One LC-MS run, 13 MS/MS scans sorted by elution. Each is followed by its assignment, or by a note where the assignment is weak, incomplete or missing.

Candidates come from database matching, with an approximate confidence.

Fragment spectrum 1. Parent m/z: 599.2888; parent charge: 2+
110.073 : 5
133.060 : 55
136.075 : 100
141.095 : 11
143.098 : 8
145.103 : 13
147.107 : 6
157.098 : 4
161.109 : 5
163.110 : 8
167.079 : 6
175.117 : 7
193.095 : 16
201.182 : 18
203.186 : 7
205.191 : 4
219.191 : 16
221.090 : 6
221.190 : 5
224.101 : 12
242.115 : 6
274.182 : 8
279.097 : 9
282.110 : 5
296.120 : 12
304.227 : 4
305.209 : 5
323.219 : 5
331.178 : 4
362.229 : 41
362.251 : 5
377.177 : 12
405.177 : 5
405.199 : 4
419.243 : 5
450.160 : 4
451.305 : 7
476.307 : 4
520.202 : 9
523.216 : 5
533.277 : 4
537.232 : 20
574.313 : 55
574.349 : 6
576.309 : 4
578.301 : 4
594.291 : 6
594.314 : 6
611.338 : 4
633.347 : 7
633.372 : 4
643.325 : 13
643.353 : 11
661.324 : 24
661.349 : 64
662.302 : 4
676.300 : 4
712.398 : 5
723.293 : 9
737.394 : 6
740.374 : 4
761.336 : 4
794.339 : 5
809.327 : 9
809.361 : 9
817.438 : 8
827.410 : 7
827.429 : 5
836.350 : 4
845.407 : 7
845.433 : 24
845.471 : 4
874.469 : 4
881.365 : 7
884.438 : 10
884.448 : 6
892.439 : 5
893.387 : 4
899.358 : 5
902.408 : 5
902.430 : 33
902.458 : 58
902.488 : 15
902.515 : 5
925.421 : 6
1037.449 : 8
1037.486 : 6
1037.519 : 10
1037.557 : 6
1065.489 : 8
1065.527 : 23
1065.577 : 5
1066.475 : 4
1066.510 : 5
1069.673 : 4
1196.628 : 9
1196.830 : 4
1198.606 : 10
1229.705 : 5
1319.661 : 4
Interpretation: [iTRAQ8plex]-GPDSPSGYN
Conf.: 98%
Precursor mass error: +1.2 ppm; Bonds covered: 6 of 8; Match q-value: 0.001
Peak identities:
y1 133.06
y2 296.12
y5 537.23
y8 836.35
b1 362.23
b3 574.31
b4 661.35
b6 845.43
b7 902.46
b8 1065.53
y2-NH3 279.10
y5-NH3 520.20
b4-H2O 643.33
b5-H2O 740.37
b6-H2O 827.43
b7-H2O 884.44
a6 817.44
a8 1037.52
GY internal 221.09
PSG internal 242.12
PSGY internal 405.18
immonium Y 136.08

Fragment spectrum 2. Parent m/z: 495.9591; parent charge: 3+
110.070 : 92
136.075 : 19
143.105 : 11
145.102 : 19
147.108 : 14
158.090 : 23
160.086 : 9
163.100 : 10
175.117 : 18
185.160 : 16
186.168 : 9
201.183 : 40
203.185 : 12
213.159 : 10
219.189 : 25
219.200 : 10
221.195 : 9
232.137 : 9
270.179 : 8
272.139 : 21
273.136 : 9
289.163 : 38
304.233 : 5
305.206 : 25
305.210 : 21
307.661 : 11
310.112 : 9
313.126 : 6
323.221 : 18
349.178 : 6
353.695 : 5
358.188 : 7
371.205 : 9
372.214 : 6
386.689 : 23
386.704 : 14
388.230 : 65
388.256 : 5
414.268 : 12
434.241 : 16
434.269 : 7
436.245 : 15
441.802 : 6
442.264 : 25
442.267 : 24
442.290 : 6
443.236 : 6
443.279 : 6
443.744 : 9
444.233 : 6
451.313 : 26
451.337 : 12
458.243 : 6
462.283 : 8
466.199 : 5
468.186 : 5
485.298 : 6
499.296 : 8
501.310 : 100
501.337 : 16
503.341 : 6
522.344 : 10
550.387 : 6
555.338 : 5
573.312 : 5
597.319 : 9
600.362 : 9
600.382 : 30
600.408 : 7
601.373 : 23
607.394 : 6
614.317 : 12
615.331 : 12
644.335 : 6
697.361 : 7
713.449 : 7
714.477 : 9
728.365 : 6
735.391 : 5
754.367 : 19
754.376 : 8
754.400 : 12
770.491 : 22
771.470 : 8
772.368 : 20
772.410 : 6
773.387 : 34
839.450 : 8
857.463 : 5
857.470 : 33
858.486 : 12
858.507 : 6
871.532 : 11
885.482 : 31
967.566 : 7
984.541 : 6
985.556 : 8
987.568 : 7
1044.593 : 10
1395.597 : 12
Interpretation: [iTRAQ8plex]-HGDTGLVIVGGR as its M+1 isotope
Conf.: 90%
Bonds covered: 11 of 11; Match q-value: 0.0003
Peak identities:
y1 175.12
y2 232.14
y3 289.16
y4 388.23
y5 501.31
y6 600.38
y8 770.49
y9 871.53
b1 442.27
b2 499.30
b3 614.32
b3²⁺ 307.66
b4²⁺ 358.19
b5²⁺ 386.70
b6 885.48
b6²⁺ 443.24
b7 984.54
y1-NH3 158.09
y3-NH3 272.14
y4-NH3 371.21
b4-H2O 697.36
b4-H2O²⁺ 349.18
b5-H2O 754.38
b6-H2O²⁺ 434.24
LV internal 213.16
GLV internal 270.18
immonium H 110.07
cleaved tag 305.21

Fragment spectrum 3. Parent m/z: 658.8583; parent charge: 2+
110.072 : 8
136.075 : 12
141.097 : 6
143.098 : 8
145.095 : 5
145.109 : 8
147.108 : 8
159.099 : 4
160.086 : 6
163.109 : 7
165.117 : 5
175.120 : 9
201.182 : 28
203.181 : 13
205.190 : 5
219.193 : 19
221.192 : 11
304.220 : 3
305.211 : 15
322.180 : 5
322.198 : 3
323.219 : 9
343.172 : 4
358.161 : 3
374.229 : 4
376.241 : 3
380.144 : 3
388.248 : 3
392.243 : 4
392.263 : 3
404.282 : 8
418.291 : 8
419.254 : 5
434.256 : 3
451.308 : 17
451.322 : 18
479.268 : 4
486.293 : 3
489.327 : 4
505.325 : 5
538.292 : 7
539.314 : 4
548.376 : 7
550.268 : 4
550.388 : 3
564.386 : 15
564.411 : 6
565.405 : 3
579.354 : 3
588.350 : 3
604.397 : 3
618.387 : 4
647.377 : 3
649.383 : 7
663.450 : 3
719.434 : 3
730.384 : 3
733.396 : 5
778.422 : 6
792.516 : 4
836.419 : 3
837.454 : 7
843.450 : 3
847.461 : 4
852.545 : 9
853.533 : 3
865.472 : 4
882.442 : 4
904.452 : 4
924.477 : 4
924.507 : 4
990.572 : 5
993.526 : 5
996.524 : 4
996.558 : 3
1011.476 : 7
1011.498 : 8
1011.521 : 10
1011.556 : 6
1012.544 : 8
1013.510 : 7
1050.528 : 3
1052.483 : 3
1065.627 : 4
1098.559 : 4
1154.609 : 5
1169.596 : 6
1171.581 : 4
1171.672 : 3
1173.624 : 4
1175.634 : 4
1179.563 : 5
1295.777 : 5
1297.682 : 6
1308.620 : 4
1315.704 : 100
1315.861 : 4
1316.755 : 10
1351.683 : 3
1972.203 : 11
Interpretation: [iTRAQ8plex]-SSAVESYLR as its M+1 isotope
Conf.: 65%
Peak identities:
y1 175.12
y4 538.29
y7 837.45
y8 924.48
b1 392.24
b2 479.27
b4 649.38
b5 778.42
b6 865.47
b6-H2O 847.46
immonium Y 136.08
cleaved tag 305.21

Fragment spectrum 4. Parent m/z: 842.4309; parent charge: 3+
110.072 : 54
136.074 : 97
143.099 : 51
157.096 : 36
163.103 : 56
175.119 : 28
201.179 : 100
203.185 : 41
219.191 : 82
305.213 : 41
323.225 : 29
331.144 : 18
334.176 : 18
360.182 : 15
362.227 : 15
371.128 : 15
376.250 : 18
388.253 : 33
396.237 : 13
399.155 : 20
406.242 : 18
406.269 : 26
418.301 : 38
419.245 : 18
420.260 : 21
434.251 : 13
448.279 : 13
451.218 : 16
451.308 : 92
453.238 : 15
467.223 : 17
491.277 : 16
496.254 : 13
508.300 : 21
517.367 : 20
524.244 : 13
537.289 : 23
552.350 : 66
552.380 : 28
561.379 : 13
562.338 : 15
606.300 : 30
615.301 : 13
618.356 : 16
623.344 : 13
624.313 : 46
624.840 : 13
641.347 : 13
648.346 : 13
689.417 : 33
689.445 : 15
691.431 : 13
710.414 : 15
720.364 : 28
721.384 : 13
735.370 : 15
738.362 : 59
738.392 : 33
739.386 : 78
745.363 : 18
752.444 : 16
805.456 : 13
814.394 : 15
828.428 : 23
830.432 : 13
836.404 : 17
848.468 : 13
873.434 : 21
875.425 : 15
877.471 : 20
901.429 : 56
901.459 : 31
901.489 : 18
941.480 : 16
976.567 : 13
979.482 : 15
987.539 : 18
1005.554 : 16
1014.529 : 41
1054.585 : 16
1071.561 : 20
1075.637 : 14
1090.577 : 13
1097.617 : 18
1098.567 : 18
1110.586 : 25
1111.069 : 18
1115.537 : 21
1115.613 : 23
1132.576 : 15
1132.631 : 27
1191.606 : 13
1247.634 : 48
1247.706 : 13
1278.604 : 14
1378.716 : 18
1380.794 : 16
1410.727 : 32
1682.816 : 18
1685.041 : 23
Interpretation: [iTRAQ8plex]-TMSNYLTYN[Deamidated]GSEGLHTK[iTRAQ8plex]
Conf.: 85%
Precursor mass error: -0.8 ppm; Bonds covered: 10 of 16; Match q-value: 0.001
Peak identities:
y1 451.31
y2 552.35
y3 689.42
y8 1132.63
y9 1247.63
y9²⁺ 624.31
y10 1410.73
b2 537.29
b4 738.36
b5 901.43
b6 1014.53
b7 1115.54
b8 1278.60
y8-NH3 1115.61
b4-H2O 720.36
a5 873.43
p-H2O³⁺ 836.40
immonium H 110.07
immonium Y 136.07

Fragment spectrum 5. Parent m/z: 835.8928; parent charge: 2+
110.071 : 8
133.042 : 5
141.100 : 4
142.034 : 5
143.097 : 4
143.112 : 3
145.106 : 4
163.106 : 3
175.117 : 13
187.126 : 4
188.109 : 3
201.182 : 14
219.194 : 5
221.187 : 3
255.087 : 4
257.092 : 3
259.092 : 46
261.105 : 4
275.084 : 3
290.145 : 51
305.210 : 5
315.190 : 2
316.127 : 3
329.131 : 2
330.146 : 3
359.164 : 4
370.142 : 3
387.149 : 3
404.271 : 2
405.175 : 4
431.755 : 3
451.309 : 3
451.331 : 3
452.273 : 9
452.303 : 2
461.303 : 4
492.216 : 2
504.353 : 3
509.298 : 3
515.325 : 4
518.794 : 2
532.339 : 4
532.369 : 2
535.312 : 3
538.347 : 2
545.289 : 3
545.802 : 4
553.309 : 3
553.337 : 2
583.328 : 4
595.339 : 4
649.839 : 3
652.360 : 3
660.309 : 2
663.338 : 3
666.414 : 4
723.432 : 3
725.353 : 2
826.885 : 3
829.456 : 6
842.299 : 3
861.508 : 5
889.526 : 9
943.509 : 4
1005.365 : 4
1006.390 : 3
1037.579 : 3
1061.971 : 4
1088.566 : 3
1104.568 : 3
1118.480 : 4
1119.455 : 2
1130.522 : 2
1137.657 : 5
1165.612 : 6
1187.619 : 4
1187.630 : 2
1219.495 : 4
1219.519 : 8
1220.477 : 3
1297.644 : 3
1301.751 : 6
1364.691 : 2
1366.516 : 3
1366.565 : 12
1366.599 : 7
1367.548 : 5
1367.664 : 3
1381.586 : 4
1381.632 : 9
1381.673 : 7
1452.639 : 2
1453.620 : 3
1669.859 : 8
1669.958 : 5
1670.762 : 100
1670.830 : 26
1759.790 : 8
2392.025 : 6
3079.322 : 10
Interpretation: [iTRAQ8plex]-FTIYNYC[Carbamidomethyl]N[Deamidated]DR
Conf.: 99%
Precursor mass error: -0.2 ppm; Bonds covered: 8 of 9; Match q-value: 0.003
Peak identities:
y1 175.12
y2 290.15
y3 405.18
y6 842.30
y7 1005.37
y9 1219.50
b1 452.27
b2 553.34
b3 666.41
b4 829.46
b5 943.51
b8 1381.63
b2-H2O 535.31
b6-H2O 1088.57
p-H2O²⁺ 826.89
p 1670.76
immonium C(cam) 133.04
cleaved tag 305.21

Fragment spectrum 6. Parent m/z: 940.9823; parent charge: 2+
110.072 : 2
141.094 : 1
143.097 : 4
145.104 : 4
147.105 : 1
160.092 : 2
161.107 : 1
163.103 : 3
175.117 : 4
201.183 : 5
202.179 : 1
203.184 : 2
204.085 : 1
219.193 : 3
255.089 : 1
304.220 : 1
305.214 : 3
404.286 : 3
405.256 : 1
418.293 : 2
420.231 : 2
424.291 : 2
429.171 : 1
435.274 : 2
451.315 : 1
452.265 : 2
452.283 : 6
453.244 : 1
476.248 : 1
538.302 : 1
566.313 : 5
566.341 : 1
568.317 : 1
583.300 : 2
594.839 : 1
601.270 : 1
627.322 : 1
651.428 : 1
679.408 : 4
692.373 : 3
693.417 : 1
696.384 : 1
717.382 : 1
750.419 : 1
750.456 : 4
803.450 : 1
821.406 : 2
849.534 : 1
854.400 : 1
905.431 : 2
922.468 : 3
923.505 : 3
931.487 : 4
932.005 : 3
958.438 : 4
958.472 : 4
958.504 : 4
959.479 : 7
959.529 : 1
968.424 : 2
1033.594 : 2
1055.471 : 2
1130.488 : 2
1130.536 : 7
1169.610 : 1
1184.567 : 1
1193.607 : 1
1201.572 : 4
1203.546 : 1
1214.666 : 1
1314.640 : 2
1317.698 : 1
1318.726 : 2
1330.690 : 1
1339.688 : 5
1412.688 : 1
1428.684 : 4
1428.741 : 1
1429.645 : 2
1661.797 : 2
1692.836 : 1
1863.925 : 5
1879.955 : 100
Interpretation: [iTRAQ8plex]-FNLAGN[Deamidated]HEQEFLR as its M+1 isotope
Conf.: 90%
Bonds covered: 9 of 12
Peak identities:
y1 175.12
y3 435.27
y5 692.37
y6 821.41
y7 958.47
y9 1130.54
y10 1201.57
y11 1314.64
y12 1428.68
b1 452.28
b2 566.31
b3 679.41
b4 750.46
y8-H2O 1055.47
a1 424.29
p-H2O²⁺ 931.49
p 1879.96
immonium H 110.07
cleaved tag 305.21
y7 iso1 959.48

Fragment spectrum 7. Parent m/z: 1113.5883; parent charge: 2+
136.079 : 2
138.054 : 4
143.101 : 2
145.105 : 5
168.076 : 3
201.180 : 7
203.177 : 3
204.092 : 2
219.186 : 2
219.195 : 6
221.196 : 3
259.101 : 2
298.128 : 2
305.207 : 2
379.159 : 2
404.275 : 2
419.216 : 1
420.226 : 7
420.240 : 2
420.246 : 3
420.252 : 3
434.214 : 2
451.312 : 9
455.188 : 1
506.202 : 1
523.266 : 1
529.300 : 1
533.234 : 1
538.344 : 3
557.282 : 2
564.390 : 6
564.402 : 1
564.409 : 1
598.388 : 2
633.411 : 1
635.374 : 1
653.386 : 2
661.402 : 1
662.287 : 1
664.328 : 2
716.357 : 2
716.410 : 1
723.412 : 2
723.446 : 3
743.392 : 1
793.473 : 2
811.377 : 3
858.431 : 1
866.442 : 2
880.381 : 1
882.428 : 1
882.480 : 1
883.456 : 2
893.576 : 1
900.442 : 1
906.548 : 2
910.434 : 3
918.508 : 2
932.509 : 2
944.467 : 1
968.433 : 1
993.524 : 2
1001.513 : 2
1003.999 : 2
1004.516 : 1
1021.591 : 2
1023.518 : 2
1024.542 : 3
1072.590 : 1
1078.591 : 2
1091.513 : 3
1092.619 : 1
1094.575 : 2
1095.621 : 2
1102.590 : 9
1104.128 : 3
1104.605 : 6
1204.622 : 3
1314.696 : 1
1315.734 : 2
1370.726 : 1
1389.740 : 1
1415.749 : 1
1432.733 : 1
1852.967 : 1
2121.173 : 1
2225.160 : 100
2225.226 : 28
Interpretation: [iTRAQ8plex]-DHWNSFIVENDLK[iTRAQ8plex] as its M+1 isotope
Conf.: 70%
Peak identities:
y1 451.31
y2 564.40
y4 793.47
y6 1021.59
b1 420.24
b3 743.39
b5 944.47
b6 1091.51
b7 1204.62
b9 1432.73
a2 529.30

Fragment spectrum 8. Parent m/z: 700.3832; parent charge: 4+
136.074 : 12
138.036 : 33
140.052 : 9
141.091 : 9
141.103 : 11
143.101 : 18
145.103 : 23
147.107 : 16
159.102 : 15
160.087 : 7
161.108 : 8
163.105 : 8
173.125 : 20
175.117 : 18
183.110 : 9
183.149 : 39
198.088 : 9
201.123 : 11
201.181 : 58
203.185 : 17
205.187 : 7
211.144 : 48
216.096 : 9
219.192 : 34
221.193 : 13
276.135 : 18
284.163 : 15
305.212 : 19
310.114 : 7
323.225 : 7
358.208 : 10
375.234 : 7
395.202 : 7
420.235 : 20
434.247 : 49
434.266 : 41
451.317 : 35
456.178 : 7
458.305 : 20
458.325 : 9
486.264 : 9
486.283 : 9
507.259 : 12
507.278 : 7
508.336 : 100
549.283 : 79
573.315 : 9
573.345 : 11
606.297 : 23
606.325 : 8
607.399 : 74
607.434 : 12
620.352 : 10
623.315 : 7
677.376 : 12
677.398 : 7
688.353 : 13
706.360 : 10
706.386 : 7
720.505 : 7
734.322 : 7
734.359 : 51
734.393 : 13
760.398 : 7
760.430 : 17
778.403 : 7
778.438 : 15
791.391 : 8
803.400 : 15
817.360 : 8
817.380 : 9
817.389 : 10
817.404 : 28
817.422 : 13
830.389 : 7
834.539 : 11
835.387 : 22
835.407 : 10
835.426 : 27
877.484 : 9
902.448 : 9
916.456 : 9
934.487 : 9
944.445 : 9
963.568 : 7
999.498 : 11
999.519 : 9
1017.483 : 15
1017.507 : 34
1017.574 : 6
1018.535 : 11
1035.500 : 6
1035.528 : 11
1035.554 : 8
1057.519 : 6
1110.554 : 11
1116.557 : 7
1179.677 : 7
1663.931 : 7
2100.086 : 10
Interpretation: [iTRAQ8plex]-EN[Deamidated]GQTVTVPLFQSQENIVGK[iTRAQ8plex] as its M+1 isotope
Conf.: 85%
Bonds covered: 14 of 19
Peak identities:
y1 451.32
y2 508.34
y3 607.40
y4 720.51
y5 834.54
y6 963.57
y12 1663.93
b1 434.25
b2 549.28
b3 606.30
b4 734.36
b5 835.41
b6 934.49
b7 1035.53
b5-H2O 817.40
b6-H2O 916.46
b7-H2O 1017.51
a4 706.36
cleaved tag 305.21

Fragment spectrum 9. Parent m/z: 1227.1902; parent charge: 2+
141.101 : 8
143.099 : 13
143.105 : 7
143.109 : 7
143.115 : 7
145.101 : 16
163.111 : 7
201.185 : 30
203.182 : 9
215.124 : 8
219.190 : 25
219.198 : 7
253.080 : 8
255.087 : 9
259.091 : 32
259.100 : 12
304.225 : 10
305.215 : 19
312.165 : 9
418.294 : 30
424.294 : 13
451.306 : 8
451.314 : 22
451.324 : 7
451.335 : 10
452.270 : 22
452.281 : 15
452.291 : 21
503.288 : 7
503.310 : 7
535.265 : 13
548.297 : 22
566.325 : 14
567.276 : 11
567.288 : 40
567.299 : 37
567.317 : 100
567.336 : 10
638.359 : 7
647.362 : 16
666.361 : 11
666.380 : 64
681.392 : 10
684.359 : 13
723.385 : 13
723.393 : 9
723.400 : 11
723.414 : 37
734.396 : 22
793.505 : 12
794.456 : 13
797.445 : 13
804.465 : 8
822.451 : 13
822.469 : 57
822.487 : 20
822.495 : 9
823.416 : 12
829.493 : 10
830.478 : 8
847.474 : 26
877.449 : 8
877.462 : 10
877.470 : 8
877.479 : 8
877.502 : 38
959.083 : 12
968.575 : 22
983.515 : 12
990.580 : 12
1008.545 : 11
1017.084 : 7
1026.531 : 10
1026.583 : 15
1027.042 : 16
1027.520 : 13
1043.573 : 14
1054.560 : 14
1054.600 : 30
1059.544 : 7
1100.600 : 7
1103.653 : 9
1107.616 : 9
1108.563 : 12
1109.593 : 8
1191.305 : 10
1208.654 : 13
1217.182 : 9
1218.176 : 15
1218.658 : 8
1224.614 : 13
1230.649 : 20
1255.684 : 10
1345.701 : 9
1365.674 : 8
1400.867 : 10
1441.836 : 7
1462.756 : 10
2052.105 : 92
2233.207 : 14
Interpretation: [iTRAQ8plex]-GADVSLPAGNYLIPVDDK[iTRAQ8plex] as its M+1 isotope
Conf.: 65%
Peak identities:
y1 451.31
y5 877.50
y6 990.58
y7 1103.65
b3 548.30
b4 647.36
b5 734.40
b6 847.47
b12 1462.76
b9-H2O 1054.60
p-NH3²⁺ 1218.18

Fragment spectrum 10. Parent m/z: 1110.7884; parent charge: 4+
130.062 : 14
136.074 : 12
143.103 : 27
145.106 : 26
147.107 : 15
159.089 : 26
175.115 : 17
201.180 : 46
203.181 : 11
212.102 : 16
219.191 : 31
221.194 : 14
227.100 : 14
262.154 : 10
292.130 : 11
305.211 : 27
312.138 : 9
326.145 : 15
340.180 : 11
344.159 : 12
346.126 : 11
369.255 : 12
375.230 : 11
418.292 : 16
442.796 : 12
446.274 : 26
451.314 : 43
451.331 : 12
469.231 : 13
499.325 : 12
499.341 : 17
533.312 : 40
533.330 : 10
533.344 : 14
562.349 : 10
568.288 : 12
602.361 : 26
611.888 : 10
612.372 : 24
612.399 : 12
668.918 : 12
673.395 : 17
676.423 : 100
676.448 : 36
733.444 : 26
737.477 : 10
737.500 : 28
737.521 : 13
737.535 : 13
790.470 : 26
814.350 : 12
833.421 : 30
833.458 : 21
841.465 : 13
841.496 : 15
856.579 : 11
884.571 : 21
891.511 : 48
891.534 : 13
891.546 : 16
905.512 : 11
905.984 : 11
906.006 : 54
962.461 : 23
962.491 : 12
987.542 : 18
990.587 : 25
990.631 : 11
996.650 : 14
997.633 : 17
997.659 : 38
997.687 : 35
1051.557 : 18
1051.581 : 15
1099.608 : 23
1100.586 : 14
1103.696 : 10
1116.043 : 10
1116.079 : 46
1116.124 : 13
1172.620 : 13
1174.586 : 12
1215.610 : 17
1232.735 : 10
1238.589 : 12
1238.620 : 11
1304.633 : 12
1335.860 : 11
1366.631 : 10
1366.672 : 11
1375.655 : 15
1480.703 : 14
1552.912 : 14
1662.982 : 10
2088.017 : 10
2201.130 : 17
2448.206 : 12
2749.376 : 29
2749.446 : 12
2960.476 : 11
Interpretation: [iTRAQ8plex]-LN[Deamidated]AQRPDNRIESEGGYIETWNPNNQEFQ[Deamidated]C[Carbamidomethyl]AGVALSR
Conf.: 75%
Peak identities:
y2 262.15
y3 375.23
y4 446.27
y6 602.36
y7 673.40
y8 833.42
y9 962.46
y11 1238.59
y12 1366.63
y13 1480.70
b1 418.29
b2 533.33
b7 1100.59
b18²⁺ 1174.59
b21 2749.38
b23 2960.48
b12-H2O²⁺ 841.47
b13-H2O²⁺ 905.98
b16-H2O 2088.02
b17-H2O 2201.13
b21-NH3²⁺ 1366.67
immonium Y 136.07
immonium W 159.09
cleaved tag 305.21

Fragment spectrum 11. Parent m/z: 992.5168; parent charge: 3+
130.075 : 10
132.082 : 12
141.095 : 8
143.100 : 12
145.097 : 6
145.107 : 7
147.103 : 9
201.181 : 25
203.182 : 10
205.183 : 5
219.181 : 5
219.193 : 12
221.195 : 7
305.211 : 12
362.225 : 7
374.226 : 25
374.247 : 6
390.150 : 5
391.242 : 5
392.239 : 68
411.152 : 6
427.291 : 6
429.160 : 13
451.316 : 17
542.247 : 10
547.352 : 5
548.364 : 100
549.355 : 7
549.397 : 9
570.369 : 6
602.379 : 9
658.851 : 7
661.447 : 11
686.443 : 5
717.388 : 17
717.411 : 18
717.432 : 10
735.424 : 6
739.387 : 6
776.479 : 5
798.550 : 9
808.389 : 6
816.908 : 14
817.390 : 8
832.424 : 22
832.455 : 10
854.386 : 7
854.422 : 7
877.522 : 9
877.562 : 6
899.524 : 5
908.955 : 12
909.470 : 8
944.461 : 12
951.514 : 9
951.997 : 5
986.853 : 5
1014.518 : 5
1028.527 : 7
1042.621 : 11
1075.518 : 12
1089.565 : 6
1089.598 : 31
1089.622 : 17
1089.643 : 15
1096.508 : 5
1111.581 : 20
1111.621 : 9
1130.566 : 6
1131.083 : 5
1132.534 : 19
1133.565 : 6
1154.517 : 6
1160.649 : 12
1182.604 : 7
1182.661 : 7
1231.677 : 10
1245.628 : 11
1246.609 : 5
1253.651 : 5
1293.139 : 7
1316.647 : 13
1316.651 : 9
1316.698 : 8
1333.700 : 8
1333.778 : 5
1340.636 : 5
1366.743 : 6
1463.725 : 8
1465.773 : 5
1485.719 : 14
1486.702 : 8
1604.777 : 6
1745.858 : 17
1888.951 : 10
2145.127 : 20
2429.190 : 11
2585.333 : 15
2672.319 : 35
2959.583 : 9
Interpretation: [iTRAQ8plex]-SPIDNGADGIAFFIAAPDSEIPK[iTRAQ8plex] with a sodium ion in place of a proton (+21.982 Da) (unlocalised)
Conf.: 90%
Peak identities:
y1 451.32
y2 548.36
y3 661.45
y5 877.52
y6 1014.52
y7 1111.58
y8 1182.60
y9 1253.65
y10 1366.74
y15²⁺ 951.51
y18 2145.13
b1 392.24
b3 602.38
b4 717.41
p-NH3³⁺ 986.85
cleaved tag 305.21

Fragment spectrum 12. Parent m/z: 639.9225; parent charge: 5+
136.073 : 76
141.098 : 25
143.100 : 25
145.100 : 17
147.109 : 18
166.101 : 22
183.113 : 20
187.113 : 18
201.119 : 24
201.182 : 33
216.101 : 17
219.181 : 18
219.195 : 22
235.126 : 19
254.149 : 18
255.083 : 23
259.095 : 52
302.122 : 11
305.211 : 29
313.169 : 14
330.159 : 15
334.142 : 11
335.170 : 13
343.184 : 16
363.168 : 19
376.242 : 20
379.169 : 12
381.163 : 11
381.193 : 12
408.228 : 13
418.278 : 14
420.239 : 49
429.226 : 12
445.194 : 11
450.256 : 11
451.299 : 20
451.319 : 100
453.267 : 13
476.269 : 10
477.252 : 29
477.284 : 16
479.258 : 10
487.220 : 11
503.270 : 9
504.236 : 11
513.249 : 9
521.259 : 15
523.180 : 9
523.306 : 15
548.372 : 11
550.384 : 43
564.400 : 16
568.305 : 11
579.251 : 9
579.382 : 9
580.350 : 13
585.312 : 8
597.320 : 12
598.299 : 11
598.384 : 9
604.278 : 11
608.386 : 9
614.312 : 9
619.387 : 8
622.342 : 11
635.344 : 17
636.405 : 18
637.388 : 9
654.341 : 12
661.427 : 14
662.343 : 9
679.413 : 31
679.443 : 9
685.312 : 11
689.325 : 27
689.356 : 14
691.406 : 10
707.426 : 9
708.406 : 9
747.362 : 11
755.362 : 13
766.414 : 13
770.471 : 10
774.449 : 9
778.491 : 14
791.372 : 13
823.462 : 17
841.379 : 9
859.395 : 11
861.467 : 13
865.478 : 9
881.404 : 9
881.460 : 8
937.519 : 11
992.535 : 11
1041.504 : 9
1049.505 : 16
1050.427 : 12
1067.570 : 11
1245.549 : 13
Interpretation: [iTRAQ8plex]-N[Deamidated]GPDTSGDVDANLSLMYTNFVEVK[iTRAQ8plex]
Conf.: 55%
Peak identities:
y1 451.32
y2 550.38
y3 679.41
y4 778.49
b1 420.24
b2 477.25
b4 689.33
y3-H2O 661.43
y12-H2O²⁺ 865.48
b6-H2O 859.40
b10-H2O 1245.55
immonium Y 136.07
cleaved tag 305.21

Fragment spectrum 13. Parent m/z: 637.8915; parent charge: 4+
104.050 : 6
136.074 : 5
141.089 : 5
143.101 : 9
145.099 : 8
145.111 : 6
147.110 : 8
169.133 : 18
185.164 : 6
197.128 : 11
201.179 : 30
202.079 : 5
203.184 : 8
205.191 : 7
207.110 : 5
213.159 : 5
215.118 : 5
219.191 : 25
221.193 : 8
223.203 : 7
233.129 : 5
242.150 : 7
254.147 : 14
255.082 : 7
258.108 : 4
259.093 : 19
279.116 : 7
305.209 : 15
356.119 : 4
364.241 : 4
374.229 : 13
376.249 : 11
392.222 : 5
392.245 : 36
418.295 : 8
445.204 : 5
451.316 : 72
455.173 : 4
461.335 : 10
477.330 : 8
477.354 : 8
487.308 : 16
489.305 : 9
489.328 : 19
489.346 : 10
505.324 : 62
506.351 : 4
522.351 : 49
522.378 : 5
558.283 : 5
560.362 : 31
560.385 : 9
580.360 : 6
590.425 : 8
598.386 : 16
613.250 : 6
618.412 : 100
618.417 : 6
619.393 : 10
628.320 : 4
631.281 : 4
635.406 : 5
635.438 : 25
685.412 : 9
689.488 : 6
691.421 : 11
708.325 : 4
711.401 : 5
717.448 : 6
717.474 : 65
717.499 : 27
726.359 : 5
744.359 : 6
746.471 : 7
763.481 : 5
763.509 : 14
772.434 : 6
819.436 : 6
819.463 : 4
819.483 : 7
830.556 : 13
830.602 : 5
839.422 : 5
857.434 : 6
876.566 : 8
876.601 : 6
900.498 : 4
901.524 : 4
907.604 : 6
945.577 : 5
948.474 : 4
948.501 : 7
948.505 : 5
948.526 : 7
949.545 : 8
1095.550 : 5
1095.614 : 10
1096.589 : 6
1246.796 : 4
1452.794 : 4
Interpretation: [iTRAQ8plex]-SILVLN[Deamidated]GSGGVGTLVIQLAK[iTRAQ8plex]
Conf.: 95%
Precursor mass error: -3.6 ppm; Bonds covered: 12 of 19; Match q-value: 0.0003
Peak identities:
y1 451.32
y2 522.35
y3 635.44
y4 763.51
y5 876.57
y9 1246.80
b1 392.25
b2 505.32
b3 618.41
b4 717.47
b5 830.56
b6 945.58
y4-NH3 746.47
b2-H2O 487.31
a1 364.24
a2 477.33
a3 590.43
LV-CO internal 185.16
GSG internal 202.08
LV internal 213.16
IQ internal 242.15
cleaved tag 305.21

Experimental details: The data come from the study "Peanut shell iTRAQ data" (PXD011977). The sample under study is from Arachis hypogaea. Sample conditions: run type: fraction series; material: shell; extract: high-pH reversed-phase peptide fraction; itraq channels: mixed treatment conditions. Protease for the digest: trypsin. Instrument: TripleTOF 5600.